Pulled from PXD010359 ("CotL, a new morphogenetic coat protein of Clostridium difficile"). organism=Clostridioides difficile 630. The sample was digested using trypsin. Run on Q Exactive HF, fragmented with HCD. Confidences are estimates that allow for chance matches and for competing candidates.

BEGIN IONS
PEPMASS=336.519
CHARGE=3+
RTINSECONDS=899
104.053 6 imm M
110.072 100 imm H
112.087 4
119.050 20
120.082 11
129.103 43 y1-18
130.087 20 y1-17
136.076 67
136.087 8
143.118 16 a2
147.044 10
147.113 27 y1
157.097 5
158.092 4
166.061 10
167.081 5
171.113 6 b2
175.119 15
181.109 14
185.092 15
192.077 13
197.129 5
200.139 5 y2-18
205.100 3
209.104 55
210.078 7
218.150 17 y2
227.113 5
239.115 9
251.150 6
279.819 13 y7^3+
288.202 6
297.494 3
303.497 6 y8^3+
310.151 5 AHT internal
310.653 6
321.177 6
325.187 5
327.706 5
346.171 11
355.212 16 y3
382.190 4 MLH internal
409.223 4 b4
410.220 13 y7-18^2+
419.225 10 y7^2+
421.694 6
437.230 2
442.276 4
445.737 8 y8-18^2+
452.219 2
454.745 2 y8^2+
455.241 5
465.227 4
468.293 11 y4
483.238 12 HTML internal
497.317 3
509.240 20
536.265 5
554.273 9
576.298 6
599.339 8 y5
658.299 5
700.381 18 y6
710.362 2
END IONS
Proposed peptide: VAHTMLHAK (secure)
PTMs: none; Formula: C44H74N14O11S; Monoisotopic mass: 1006.5382 Da; Intensity explained: 48%; Bond coverage: 8 of 8; Measured neutral mass: 1006.535 Da